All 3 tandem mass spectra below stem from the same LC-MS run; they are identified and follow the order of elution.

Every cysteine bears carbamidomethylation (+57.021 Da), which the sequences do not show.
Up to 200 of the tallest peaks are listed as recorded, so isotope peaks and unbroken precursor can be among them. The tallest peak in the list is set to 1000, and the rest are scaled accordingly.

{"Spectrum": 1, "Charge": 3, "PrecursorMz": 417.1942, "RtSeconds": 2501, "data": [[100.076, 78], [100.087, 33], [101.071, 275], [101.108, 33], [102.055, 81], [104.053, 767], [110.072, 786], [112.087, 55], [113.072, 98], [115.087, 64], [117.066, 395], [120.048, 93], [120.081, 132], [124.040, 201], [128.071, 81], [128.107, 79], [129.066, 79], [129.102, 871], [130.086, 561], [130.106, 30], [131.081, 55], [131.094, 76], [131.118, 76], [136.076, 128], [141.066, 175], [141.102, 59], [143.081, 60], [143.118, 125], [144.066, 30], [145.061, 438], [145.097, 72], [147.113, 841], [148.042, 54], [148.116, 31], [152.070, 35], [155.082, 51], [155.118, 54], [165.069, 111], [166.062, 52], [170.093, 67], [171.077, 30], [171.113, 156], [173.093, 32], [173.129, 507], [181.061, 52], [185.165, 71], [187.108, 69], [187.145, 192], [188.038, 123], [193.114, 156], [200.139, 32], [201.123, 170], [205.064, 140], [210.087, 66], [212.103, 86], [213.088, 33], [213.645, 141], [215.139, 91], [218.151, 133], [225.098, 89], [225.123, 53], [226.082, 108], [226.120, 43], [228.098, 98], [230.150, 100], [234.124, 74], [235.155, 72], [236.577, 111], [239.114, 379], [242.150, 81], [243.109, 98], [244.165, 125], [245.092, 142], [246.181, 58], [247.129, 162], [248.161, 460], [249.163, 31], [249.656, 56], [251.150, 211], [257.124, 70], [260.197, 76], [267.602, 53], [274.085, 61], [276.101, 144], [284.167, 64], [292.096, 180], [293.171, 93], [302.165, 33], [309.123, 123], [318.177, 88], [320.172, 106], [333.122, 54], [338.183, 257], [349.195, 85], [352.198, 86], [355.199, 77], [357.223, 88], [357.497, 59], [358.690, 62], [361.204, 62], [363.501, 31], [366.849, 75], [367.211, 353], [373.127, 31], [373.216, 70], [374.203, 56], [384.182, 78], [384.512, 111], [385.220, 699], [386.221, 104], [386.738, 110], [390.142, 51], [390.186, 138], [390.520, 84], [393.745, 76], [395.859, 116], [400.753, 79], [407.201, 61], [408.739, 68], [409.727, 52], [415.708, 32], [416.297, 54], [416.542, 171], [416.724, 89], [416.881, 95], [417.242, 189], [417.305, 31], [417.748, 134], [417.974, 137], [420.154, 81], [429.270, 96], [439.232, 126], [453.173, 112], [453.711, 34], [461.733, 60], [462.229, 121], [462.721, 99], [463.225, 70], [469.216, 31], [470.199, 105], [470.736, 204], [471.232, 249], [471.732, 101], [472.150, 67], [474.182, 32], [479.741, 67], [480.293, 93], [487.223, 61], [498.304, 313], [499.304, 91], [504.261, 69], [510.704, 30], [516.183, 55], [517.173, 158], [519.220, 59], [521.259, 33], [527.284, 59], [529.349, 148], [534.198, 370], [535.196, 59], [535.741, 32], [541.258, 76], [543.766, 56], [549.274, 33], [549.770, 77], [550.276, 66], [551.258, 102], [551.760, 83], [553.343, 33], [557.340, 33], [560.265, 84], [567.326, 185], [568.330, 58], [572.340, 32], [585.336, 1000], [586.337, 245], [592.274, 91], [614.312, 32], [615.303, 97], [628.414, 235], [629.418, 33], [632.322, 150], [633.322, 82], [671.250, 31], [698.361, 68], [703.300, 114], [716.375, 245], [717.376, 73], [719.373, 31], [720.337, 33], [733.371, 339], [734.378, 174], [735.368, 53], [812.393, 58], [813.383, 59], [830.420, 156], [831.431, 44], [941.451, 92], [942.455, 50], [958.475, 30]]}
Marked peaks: y1 at 147.113 | y2 at 248.161 | y3 at 385.220 | y3²⁺ at 193.114 | y4 at 498.304 | y4²⁺ at 249.656 | y5 at 585.336 | y5²⁺ at 293.171 | y6 at 716.375 | y6²⁺ at 358.690 | y7 at 830.420 | y8 at 958.475 | y8²⁺ at 479.741 | b2 at 145.061 | b3 at 292.096 | b4 at 420.154 | b5 at 534.198 | y1-H2O at 129.102 | y1-NH3 at 130.086 | y2-H2O at 230.150 | y3-H2O at 367.211 | y4-H2O at 480.293 | y5-H2O at 567.326 | y5-H2O²⁺ at 284.167 | y6-H2O at 698.361 | y7-NH3²⁺ at 407.201 | y8-NH3 at 941.451 | y8-H2O²⁺ at 470.736 | y8-NH3²⁺ at 471.232 | b3-CH4SO at 228.098 | b3-H2O at 274.085 | b5-CH4SO at 470.199 | b5-H2O at 516.183 | b5-NH3 at 517.173 | a2 at 117.066 | parent-CH4SO³⁺ at 395.859 | int(SI-CO) at 173.129 | int(SI) at 201.123 | int(GM(+15.99)) at 205.064 | int(HT) at 239.114 | int(QN) at 243.109 | int(IH) at 251.150 | int(M(+15.99)Q) at 276.101 | int(SIH-H2O) at 320.172 | int(GM(+15.99)Q) at 333.122 | int(SIH) at 338.183 | int(IHT) at 352.198 | int(M(+15.99)QN) at 390.142 | int(SIHT) at 439.232 | Imm-Q at 101.071 | Imm-K at 101.108 | Imm-M at 104.053 | Imm-H at 110.072 | y1-H2O 13C at 130.106 | y1 13C at 148.116 | y2 13C at 249.163 | y3 13C at 386.221 | y8-NH3²⁺ 13C at 471.732 | y4 13C at 499.304 | y5-H2O 13C at 568.330 | y5 13C at 586.337 | y6 13C at 717.376 | y8-NH3 13C at 942.455
Sequence: SGM(+15.99)QNMSIHTK
Estimated confidence: almost certain
Theoretical neutral mass: 1248.5591 Da
Bonds covered: 9 of 10
Species: Homo sapiens
Measured neutral mass: 1248.561 Da

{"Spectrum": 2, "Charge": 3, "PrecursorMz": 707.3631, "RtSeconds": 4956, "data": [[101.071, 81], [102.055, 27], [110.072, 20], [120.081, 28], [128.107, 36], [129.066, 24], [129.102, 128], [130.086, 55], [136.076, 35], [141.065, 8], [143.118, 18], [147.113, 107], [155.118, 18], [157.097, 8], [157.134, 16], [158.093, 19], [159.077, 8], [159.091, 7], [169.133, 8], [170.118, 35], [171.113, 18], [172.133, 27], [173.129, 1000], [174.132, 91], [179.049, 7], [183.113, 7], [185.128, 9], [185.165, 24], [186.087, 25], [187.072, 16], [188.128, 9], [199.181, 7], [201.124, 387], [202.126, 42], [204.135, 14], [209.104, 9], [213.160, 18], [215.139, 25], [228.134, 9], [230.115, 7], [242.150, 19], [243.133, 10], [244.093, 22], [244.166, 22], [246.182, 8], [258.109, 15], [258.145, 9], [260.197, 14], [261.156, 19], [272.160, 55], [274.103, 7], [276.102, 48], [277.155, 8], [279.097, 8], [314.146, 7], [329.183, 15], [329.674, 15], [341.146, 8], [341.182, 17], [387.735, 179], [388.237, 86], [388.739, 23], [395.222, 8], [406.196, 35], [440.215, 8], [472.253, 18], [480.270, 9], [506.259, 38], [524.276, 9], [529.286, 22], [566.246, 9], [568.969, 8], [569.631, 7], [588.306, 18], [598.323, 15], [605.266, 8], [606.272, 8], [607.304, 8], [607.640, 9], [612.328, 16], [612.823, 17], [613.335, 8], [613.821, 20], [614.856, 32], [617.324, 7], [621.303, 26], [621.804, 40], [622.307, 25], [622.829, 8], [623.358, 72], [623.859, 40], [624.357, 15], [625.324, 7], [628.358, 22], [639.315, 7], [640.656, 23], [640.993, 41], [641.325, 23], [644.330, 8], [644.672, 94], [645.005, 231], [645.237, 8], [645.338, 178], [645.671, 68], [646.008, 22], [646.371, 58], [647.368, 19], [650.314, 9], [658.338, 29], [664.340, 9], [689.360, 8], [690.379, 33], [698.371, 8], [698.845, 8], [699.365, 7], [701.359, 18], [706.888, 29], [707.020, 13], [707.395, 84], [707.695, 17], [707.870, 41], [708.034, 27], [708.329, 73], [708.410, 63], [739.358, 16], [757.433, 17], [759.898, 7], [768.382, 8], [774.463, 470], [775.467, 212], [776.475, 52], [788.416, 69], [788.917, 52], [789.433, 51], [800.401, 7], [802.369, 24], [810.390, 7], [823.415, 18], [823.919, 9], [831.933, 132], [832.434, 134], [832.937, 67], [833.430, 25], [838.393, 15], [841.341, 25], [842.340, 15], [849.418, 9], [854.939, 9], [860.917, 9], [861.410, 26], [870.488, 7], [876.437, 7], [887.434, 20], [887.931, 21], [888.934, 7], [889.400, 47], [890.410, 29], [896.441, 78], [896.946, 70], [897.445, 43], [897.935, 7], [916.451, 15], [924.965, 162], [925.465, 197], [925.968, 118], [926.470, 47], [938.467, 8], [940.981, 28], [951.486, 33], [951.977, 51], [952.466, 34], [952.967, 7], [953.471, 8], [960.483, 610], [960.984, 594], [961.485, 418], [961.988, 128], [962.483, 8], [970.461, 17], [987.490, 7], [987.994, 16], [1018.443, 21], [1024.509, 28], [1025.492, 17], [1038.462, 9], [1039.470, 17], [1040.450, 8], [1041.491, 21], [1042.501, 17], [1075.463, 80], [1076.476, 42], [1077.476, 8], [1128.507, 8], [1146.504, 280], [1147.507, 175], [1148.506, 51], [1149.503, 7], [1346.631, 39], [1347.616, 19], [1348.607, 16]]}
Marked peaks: y1 at 147.113 | y2 at 246.182 | y5²⁺ at 261.156 | y7 at 774.463 | y7²⁺ at 387.735 | y11²⁺ at 623.358 | y14²⁺ at 759.898 | y15²⁺ at 788.416 | y16²⁺ at 831.933 | y18²⁺ at 924.965 | y19²⁺ at 960.483 | y19³⁺ at 640.656 | b2 at 201.124 | b3 at 272.160 | b4 at 329.183 | b14 at 1346.631 | b20²⁺ at 987.490 | y1-H2O at 129.102 | y1-NH3 at 130.086 | y7-NH3 at 757.433 | y16-NH3²⁺ at 823.415 | y18-NH3²⁺ at 916.451 | y19-H2O²⁺ at 951.486 | y19-NH3²⁺ at 951.977 | b2-H2O at 183.113 | b5-H2O at 440.215 | a2 at 173.129 | a3 at 244.166 | parent-H2O³⁺ at 701.359 | int(AG-CO) at 101.071 | int(AG) at 129.066 | int(SA-H2O) at 141.065 | int(VA-CO) at 143.118 | int(SA) at 159.077 | int(VA) at 171.113 | int(GE) at 187.072 | int(VAG) at 228.134 | int(AGE) at 258.109 | int(GES) at 274.103 | int(DTVR) at 472.253 | int(PRGFA) at 529.286 | int(PRGFAV) at 628.358 | Imm-E at 102.055 | Imm-F at 120.081 | a2 13C at 174.132 | b2 13C at 202.126 | y7²⁺ 13C at 388.237 | y7²⁺ 13C2 at 388.739 | y11²⁺ 13C at 623.859 | y11²⁺ 13C2 at 624.357 | y19³⁺ 13C at 640.993 | y19³⁺ 13C2 at 641.325 | y7 13C at 775.467 | y7 13C2 at 776.475 | y15²⁺ 13C at 788.917 | y16-NH3²⁺ 13C at 823.919 | y16²⁺ 13C at 832.434 | y16²⁺ 13C2 at 832.937 | y18²⁺ 13C at 925.465 | y18²⁺ 13C2 at 925.968 | y18²⁺ 13C3 at 926.470 | y19²⁺ 13C at 960.984 | y19²⁺ 13C2 at 961.485 | y19²⁺ 13C3 at 961.988 | b20²⁺ 13C at 987.994
Sequence: TVAGESGSADTVRDPRGFAVK
Estimated confidence: highly likely
Theoretical neutral mass: 2119.0658 Da
Bonds covered: 11 of 20
Species: Homo sapiens
Measured neutral mass: 2119.067 Da

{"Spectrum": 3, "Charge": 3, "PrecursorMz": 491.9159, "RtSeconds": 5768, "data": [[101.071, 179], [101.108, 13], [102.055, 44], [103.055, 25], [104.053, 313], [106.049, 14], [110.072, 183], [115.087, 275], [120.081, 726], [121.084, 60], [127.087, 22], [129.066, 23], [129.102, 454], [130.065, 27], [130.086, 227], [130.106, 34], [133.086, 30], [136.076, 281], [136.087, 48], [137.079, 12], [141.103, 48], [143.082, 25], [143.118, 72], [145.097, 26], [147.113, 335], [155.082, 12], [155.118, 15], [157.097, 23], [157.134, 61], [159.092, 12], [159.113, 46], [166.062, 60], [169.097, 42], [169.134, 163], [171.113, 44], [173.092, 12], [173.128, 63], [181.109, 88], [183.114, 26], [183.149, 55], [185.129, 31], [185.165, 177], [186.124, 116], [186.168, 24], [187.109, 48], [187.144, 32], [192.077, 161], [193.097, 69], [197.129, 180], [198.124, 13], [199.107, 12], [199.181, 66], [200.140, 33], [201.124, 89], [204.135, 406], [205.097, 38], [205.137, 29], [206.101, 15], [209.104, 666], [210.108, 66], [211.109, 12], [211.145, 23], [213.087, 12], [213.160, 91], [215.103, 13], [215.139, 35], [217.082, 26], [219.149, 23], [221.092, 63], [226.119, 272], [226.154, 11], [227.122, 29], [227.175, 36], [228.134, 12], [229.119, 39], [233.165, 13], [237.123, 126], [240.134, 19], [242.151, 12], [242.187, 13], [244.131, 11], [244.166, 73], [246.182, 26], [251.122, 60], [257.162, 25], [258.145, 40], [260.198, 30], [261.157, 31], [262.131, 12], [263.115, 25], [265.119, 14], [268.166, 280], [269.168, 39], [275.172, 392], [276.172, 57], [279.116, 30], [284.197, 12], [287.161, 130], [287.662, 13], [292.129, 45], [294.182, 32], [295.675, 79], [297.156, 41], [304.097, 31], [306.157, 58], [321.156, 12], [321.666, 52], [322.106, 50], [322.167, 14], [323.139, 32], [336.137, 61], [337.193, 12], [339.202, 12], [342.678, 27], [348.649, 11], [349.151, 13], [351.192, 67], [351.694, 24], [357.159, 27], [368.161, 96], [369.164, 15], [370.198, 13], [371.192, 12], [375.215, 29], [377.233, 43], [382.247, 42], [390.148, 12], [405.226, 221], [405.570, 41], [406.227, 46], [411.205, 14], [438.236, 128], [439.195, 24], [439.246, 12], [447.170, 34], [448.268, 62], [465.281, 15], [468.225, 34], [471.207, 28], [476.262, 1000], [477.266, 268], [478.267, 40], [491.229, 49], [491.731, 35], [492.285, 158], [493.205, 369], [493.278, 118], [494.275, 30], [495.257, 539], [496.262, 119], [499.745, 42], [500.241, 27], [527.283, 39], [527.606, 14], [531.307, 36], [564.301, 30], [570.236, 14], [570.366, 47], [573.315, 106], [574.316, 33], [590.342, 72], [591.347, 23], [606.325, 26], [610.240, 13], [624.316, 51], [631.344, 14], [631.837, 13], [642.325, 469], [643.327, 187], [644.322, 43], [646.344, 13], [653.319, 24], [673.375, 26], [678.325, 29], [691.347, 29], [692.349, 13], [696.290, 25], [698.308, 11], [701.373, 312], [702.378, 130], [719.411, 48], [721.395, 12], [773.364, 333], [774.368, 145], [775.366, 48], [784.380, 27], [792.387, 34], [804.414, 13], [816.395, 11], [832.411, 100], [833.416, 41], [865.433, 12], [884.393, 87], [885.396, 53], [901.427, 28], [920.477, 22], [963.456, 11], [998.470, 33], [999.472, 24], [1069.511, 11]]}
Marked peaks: y1 at 147.113 | y2 at 204.135 | y3 at 275.172 | y4 at 438.236 | y5 at 495.257 | y6 at 642.325 | y6²⁺ at 321.666 | y7 at 773.364 | y8 at 901.427 | y9 at 998.470 | y9²⁺ at 499.745 | y10 at 1069.511 | b2 at 209.104 | b3 at 306.157 | b4 at 405.226 | b5 at 476.262 | b6 at 573.315 | b6²⁺ at 287.161 | b7 at 701.373 | b7²⁺ at 351.192 | b8 at 832.411 | y1-H2O at 129.102 | y1-NH3 at 130.086 | y2-H2O at 186.124 | y2-NH3 at 187.109 | y3-H2O at 257.162 | y3-NH3 at 258.145 | y8-NH3 at 884.393 | b7-NH3²⁺ at 342.678 | a2 at 181.109 | a4 at 377.233 | a5 at 448.268 | a7 at 673.375 | a8 at 804.414 | int(AG) at 129.066 | int(AP-CO) at 141.103 | int(VA-CO) at 143.118 | int(AP) at 169.097 | int(PV-CO) at 169.134 | int(VA) at 171.113 | int(GY-CO) at 193.097 | int(PV) at 197.129 | int(PQ-CO) at 198.124 | int(FG) at 205.097 | int(GY) at 221.092 | int(PQ) at 226.119 | int(MF-CO) at 251.122 | int(PVA) at 268.166 | int(MF) at 279.116 | int(GYA) at 292.129 | int(APQ) at 297.156 | int(MFG) at 336.137 | int(GYAG) at 349.151 | int(PQM) at 357.159 | int(FGY) at 368.161 | int(FGYA) at 439.195 | int(PVAPQ) at 493.278 | int(PVAPQM) at 624.316 | Imm-Q at 101.071 | Imm-K at 101.108 | Imm-M at 104.053 | Imm-H at 110.072 | Imm-F at 120.081 | Imm-Y at 136.076 | Imm-F 13C at 121.084 | y1-H2O 13C at 130.106 | Imm-Y 13C at 137.079 | y2 13C at 205.137 | b2 13C at 210.108 | b2 13C2 at 211.109 | int(PQ) 13C at 227.122 | int(PVA) 13C at 269.168 | y3 13C at 276.172 | b6²⁺ 13C at 287.662 | y6²⁺ 13C at 322.167 | b7²⁺ 13C at 351.694 | int(FGY) 13C at 369.164 | b4 13C at 406.227 | b5 13C at 477.266 | b5 13C2 at 478.267 | y5 13C at 496.262 | b6 13C at 574.316 | y6 13C at 643.327 | b7 13C at 702.378 | y7 13C at 774.368 | y7 13C2 at 775.366 | b8 13C at 833.416 | y8-NH3 13C at 885.396 | y9 13C at 999.472
Sequence: AHPVAPQMFGYAGK
Estimated confidence: almost certain
Theoretical neutral mass: 1472.7235 Da
Bonds covered: 12 of 13
Species: Homo sapiens
Measured neutral mass: 1472.726 Da

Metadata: Taxon: Homo sapiens. Sample conditions: method: Q Exactive, LC-MS/MS. Fragmentation technique: HCD.